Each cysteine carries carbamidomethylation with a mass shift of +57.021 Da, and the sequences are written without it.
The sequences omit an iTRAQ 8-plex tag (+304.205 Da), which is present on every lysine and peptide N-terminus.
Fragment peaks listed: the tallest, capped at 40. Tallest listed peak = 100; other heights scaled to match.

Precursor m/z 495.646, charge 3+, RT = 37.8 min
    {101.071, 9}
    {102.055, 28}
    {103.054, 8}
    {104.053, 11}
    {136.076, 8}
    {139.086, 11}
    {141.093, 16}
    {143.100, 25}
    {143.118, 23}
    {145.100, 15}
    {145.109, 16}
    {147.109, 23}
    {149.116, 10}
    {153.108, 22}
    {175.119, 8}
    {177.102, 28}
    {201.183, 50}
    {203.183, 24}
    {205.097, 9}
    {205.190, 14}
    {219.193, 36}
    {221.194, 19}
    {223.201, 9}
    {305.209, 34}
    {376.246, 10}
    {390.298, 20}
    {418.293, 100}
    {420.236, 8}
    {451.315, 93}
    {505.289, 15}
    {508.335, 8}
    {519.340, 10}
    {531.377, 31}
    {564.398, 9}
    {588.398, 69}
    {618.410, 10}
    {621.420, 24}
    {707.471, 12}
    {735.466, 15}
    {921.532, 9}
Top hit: LLGFEGLK
Certainty: secure
Close rivals: none found
Modified residues: only the fixed ones; Elemental formula: C56[13C]14H117N15[15N]2O17; Monoisotopic mass: 1483.9224 Da; Matched intensity: 53%; Bonds covered: 7 of 7; From protein: Large ribosomal subunit assembly factor BipA (bipA, B0JH29); Taxon: Microcystis aeruginosa
Explained peaks: 102.06 [imm(E)], 177.10 [int. GF-CO], 205.10 [int. GF], 305.21 [whole tag], 390.30 [a1], 418.29 [b1], 451.32 [y1], 531.38 [b2], 564.40 [y2], 588.40 [b3], 621.42 [y3], 707.47 [a4], 735.47 [b4], 921.53 [b6]

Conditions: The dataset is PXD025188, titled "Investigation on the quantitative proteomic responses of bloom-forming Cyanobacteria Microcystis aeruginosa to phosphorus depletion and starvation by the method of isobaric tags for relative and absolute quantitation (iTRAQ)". Organism(s): Microcystis aeruginosa. Experimental condition: strain: FACHB-905; material: cells; medium: BG-11 with varied phosphorus; time: 7 days; mixed conditions: phosphorus 5.4 mg/L (2 replicates), 0.054 mg/L (3 replicates), 0 mg/L (3 replicates); fraction: SCX fraction 6. Proteins were cut into peptides with trypsin. Instrument: Q Exactive HF, HCD.